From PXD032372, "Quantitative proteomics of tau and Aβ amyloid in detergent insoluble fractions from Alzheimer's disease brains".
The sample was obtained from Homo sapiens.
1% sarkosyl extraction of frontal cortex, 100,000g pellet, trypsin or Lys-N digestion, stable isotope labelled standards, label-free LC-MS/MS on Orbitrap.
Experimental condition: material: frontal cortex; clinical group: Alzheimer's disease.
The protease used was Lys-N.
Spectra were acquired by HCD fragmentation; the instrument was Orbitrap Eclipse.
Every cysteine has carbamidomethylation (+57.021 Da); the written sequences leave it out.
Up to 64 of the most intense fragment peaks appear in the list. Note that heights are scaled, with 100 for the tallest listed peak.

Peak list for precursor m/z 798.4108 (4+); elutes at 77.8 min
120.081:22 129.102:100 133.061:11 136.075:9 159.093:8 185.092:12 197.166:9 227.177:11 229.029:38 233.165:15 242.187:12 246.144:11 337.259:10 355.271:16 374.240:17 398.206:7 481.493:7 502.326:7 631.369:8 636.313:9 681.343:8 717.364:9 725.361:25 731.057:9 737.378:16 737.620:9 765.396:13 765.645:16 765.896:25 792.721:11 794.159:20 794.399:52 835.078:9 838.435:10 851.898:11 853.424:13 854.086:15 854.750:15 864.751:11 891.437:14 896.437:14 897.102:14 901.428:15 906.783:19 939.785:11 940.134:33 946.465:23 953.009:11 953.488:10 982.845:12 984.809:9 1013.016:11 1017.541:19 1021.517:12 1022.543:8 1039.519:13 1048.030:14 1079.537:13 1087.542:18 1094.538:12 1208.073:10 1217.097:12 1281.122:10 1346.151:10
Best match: KLLFEGAGSNPGDKTLEDRFFEHEVKLN (99%)
Modifications: none
Formula: C143H220N38O45
Monoisotopic mass: 3189.6095 Da
Error: +1.4 ppm
Cleavages seen: 14 of 27
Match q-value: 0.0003
Protein match: V-type proton ATPase subunit d 1 (ATP6V0D1, P61421)
Taxon: Homo sapiens
Measured neutral mass: 3189.614 Da
Residues the ladder does not order: A7-N10, P11-D13, K14-T15, L16-E17, D18-E24
Fragment annotation: {"133.061": "y1 +N", "246.144": "y2 +L", "374.240": "y3 +K", "717.364": "y11 2+", "838.435": "y13 2+ +LE", "953.009": "y15 2+ +KT", "1087.542": "y18 2+ +PGD", "725.361": "y18 3+", "835.078": "y22 3+", "854.086": "y23 3+ +G", "897.102": "y24 3+ +E", "1021.517": "y27 3+ +LLF", "242.187": "b2 +KL", "355.271": "b3 +L", "1017.541": "b10", "906.783": "b24 3+", "939.785": "b25 3+ +V", "1208.073": "y21-NH3 2+", "337.259": "b3-H2O", "1079.537": "b20-H2O 2+", "794.159": "precursor-NH3 4+", "398.206": "int. PGDK", "120.081": "F immonium"}